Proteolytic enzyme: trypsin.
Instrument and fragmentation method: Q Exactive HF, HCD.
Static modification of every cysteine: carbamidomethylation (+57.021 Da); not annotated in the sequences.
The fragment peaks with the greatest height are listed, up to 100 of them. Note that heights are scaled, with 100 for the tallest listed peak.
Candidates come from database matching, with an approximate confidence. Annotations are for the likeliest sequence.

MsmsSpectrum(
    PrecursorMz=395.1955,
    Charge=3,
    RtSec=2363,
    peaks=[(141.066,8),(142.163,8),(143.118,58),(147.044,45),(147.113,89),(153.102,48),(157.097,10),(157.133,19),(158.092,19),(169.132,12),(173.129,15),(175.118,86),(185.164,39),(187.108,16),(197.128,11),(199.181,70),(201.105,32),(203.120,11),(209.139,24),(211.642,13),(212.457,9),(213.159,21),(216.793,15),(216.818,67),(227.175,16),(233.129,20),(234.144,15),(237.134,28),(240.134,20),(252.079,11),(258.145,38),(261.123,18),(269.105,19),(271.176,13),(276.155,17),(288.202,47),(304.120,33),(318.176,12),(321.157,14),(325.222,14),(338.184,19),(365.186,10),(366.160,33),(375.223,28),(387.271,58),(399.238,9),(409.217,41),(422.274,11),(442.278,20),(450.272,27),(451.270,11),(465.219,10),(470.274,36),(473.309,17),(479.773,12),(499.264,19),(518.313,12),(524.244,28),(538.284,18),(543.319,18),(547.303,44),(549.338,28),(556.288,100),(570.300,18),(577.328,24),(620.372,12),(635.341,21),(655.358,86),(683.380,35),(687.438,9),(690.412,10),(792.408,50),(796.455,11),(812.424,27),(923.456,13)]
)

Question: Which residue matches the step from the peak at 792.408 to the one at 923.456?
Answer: The observed gap, 131.048, agrees with the residue mass of methionine (M), 131.040.

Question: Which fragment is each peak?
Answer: 175.12: y1, 338.18: y2, 409.22: y3, 556.29: y4, 655.36: y5, 792.41: y6, 923.46: y7, 261.12: b2, 158.09: y1-NH3, 321.16: y2-NH3, 233.13: a2, 366.16: int PMH

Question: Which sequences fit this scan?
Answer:
1. YPMHVFAYR: very high

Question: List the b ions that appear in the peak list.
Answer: b2.

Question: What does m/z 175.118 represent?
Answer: The annotation at m/z 175.118 is y1, which stands for the last residue (R), charge 1+.

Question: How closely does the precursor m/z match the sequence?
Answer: We calculate m/z 395.1954, so the error is +0.2 ppm.